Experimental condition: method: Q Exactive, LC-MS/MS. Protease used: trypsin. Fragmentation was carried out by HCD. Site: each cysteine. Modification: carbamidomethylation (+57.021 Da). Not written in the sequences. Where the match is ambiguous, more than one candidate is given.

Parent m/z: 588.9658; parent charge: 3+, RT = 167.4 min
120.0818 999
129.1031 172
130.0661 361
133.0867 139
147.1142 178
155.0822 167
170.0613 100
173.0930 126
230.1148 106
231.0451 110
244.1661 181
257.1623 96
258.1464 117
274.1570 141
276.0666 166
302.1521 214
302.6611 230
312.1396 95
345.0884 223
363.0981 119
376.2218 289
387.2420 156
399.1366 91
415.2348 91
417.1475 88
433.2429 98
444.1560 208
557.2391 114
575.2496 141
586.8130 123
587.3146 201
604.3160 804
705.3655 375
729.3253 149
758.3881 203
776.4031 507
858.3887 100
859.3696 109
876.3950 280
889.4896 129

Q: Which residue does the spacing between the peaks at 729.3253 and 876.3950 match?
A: gap=147.0697; residue=phenylalanine (F); residue mass=147.0684

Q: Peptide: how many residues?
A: The peptide has 16 residues.

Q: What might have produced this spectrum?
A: CN(+0.98)SVLPGFIATPMTQK (confidence 99%)

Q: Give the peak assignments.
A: Imm-F = 120.08, y1-H2O = 129.10, y1 = 147.11, PG internal = 155.08, AT internal = 173.09, TQ internal = 230.11, y2-H2O = 257.16, y2-NH3 = 258.15, b2 = 276.07, PGF internal = 302.15, y5++ = 302.66, b3-H2O = 345.09, b3 = 363.10, y3 = 376.22, LPGF internal = 415.23, b4-H2O = 444.16, b5-H2O = 557.24, b5 = 575.25, y11-H2O++ = 586.81, y11-NH3++ = 587.31, y5 = 604.32, y6 = 705.37, b7 = 729.33, y7-H2O = 758.39, y7 = 776.40, b8-H2O = 858.39, b8-NH3 = 859.37, b8 = 876.40, y8 = 889.49

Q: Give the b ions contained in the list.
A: b2, b3, b5, b7 and b8.

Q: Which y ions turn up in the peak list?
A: y1, y3, y5, y6, y7 and y8.

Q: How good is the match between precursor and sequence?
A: Expected m/z 588.9602; deviation +9.6 ppm.